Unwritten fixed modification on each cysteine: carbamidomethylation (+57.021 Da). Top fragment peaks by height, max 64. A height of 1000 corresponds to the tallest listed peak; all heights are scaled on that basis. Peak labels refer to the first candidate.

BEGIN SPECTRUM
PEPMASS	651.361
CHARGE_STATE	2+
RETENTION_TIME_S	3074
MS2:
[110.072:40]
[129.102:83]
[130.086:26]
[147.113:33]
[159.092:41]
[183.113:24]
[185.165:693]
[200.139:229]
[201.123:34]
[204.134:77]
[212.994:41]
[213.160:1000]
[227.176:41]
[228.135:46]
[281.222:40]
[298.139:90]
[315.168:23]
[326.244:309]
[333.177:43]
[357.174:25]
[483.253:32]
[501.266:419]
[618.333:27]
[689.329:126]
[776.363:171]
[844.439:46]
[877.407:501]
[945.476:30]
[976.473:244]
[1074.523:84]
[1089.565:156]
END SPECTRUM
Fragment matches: y(1) = 147.11 | y(2) = 204.13 | y(3) = 333.18 | y(5) = 501.27 | y(7) = 689.33 | y(8) = 776.36 | y(9) = 877.41 | y(10) = 976.47 | y(11) = 1089.57 | b(2) = 213.16 | b(3) = 326.24 | y(1)-H2O = 129.10 | y(1)-NH3 = 130.09 | y(3)-H2O = 315.17 | y(5)-H2O = 483.25 | a(2) = 185.17 | internal VT-H2O = 183.11 | internal VT = 201.12 | internal LL = 227.18 | internal PAE = 298.14
Ranking:
#1 VLLVTSGMPAEGK | 99%
Mods: none | Elemental formula: C57H100N14O18S | Intensity explained: 86% | Bonds covered: 9 of 12

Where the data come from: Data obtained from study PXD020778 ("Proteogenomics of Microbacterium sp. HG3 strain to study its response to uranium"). Taxon: Microbacterium sp. Recorded for this sample: strain: HG3. Protein cleavage by trypsin. Recorded on Q Exactive HF.